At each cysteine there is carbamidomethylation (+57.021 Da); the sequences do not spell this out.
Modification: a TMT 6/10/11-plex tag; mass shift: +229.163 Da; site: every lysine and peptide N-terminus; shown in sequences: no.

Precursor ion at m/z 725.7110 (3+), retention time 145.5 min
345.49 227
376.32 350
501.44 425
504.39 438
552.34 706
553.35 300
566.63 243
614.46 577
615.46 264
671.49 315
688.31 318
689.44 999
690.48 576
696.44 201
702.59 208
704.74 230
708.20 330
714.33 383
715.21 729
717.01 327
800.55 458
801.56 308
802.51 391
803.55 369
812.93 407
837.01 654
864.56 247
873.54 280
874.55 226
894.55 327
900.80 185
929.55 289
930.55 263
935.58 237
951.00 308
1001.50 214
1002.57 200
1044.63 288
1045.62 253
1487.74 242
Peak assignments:
* 552.34 = y4
* 689.44 = y5
* 345.49 = y5++
* 802.51 = y6
* 873.54 = y7
* 566.63 = y9++
* 688.31 = y11++
* 894.55 = y15++
* 501.44 = b3
* 614.46 = b4
* 671.49 = b5
* 800.55 = b6
* 929.55 = b7
* 1044.63 = b8
* 1001.50 = b16++
* 1487.74 = y12-NH3
* 553.35 = y4 M+1
* 615.46 = b4 M+1
* 690.48 = y5 M+1
* 801.56 = b6 M+1
Leading candidate: SALLGEEDEEALHYLTR [99%]
Modified residues: only the fixed ones; Calculated mass: 2174.1058 Da; Precursor mass error: +2.5 ppm; Bonds covered: 12 of 16; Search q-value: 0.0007; Species: Homo sapiens; Measured neutral mass: 2174.111 Da; Termini: one end was not made by the enzyme; Order not fixed by the main ion series: S1-A2, Y14-T16

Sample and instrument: Biological source: Homo sapiens. Recorded for this sample: run type: fraction series; strain: Jurkat; material: cells; health: T-cell acute lymphoblastic leukemia cell line; time: 4 hours; tmt channels: vehicle (DMSO) x3, ALV1 1 µM, ALV2 1 µM; fraction: 15. The protease here was trypsin. Fragmentation: CID; instrument: Orbitrap Fusion Lumos. Fragment m/z values are accurate only to about 0.5.